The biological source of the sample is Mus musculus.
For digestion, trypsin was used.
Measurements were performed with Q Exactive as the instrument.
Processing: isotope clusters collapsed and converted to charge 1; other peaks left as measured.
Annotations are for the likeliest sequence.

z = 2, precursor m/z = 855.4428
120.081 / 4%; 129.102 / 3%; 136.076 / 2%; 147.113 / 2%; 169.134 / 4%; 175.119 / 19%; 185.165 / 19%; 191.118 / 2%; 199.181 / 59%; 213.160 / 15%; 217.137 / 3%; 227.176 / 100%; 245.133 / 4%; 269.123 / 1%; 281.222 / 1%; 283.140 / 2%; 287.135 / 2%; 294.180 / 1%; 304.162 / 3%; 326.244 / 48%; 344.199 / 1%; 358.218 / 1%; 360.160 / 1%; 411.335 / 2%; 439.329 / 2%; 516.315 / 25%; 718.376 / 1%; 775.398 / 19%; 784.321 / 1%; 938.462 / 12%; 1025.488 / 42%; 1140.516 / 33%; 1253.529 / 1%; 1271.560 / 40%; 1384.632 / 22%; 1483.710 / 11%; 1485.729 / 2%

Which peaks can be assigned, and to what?
y1+ +R = 175.119, y2+ +E = 304.162, y4+ +LV = 516.315, y6+ +SD = 718.376, y7+ +G = 775.398, y8+ +Y = 938.462, y9+ +S = 1025.488, y10+ +D = 1140.516, y11+ +M = 1271.560, y12+ +I = 1384.632, y13+ +V = 1483.710, b2+ +II = 227.176, b3+ +V = 326.244, b4+ +I = 439.329, y2-NH3+ = 287.135, a2+ = 199.181, a4+ = 411.335, int. IV-CO = 185.165, int. IV = 213.160, int. IM-CO = 217.137, int. IM = 245.133, int. VIM = 344.199, int. IMD = 360.160, Imm-Y = 136.076

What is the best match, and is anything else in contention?
  IIVIMDSYGSDLVER | 99%

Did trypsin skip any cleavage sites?
None were missed.

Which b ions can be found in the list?
b2, b3 and b4.

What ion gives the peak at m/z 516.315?
The signal at m/z 516.315 is annotated y4+: the last 4 residues (LVER), charge 1+.

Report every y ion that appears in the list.
y1, y2, y4, y6, y7, y8, y9, y10, y11, y12 and y13.